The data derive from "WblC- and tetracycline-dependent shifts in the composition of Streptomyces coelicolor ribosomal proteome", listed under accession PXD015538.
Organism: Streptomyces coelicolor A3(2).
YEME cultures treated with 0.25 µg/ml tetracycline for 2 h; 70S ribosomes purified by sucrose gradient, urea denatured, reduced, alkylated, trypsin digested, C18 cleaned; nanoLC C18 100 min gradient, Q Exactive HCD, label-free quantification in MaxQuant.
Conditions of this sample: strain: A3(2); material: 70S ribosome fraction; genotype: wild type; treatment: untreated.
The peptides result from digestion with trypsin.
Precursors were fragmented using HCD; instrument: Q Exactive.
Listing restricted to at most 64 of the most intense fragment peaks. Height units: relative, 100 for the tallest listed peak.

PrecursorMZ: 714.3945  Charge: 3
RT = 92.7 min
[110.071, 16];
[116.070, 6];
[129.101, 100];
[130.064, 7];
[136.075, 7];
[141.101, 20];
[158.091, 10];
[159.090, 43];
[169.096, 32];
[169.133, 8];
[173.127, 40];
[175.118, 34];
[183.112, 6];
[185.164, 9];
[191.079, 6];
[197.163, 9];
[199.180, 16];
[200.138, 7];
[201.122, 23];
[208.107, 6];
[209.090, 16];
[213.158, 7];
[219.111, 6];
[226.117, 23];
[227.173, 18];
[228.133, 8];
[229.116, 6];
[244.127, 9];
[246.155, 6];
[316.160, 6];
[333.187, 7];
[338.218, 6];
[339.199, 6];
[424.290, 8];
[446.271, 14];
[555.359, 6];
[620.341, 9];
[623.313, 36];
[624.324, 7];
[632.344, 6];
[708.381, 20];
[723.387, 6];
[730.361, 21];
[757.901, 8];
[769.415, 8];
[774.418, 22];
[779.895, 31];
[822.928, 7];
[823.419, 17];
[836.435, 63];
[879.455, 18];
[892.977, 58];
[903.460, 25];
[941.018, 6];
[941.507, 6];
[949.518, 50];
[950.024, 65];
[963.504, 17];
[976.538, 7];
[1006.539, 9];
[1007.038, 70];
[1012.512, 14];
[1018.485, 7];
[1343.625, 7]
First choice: KN(deam)LLLVVDRADEAAWLSAR
Confidence: about even
Runners-up: KNLLLVVDRADEAAWLSAR isolated at M+1, less likely
Protein: Large ribosomal subunit protein uL4 (rplD, Q9L0D9) | Protein's organism: Streptomyces coelicolor | Observed mass: 2140.162 Da
Peak labels, assuming the first: 1007.038 (y18^2); 950.024 (y17^2+i); 836.435 (y15^2); 892.977 (y16^2); 949.518 (y17^2); 159.090 (imm(W)); 173.127 (internal-LS-CO); 623.313 (y11^2); 175.118 (y1); 779.895 (y14^2); 903.460 (y8); 201.122 (internal-LS); 226.117 (b2-H2O); 774.418 (y7); 730.361 (y13^2); 708.381 (precursor-H2O^3); 227.173 (internal-LL); 199.180 (internal-LL-CO); 446.271 (y4); 158.091 (y1-NH3); 244.127 (b2); 185.164 (internal-LV-CO); 1343.625 (y12-NH3); 333.187 (y3); 1018.485 (y9); 213.158 (internal-LV); 229.116 (internal-N(deam)L); 316.160 (y3-NH3); 183.112 (internal-LS-H2O); 246.155 (y2); 339.199 (b3-H2O); 632.344 (y5)